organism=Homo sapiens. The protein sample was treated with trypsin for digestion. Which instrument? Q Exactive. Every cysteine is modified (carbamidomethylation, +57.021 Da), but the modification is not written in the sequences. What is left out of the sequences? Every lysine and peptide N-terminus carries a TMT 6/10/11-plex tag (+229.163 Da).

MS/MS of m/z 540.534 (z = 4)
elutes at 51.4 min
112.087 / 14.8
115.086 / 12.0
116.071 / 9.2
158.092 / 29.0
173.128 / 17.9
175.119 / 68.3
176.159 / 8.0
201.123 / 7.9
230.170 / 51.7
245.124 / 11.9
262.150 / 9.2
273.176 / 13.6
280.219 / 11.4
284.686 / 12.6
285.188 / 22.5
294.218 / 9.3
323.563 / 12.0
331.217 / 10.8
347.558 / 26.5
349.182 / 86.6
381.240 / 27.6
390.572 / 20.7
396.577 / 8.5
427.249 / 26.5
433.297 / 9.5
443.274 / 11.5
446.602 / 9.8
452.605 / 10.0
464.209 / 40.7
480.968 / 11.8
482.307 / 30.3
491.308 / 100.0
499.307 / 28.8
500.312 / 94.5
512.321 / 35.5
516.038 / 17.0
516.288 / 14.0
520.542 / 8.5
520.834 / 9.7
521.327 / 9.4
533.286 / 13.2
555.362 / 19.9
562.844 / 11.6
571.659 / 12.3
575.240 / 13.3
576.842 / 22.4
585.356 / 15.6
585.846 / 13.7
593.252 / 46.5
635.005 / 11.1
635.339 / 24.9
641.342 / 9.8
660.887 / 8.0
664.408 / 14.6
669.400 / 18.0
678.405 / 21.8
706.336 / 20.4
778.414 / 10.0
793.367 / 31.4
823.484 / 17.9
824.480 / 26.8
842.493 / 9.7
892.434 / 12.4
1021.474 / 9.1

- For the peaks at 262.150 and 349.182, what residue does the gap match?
  Measured gap 87.032 versus residue mass 87.032: a match to serine (S).

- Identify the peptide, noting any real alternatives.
  KIS(ph)RDEVSLEDSSR (prob. 0.99)

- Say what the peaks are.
  112.087  imm. R-NH3
158.092  y1-NH3+
175.119  y1+
230.170  tag ion
245.124  y2-NH3+
262.150  y2+
294.218  b1++
349.182  y3+
464.209  y4+
516.038  p-H3PO4++++
516.288  p-H3PO4++++ 13C
520.834  b5-H3PO4++
575.240  y5-H2O+
585.356  b6-H3PO4++
593.252  y5+
678.405  b8-H3PO4++
706.336  y6+
793.367  y7+
892.434  y8+
1021.474  y9+

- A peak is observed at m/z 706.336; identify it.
  m/z 706.336 corresponds to y6+, i.e. the last 6 residues (LEDSSR), charge 1+.

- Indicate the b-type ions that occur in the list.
  b1.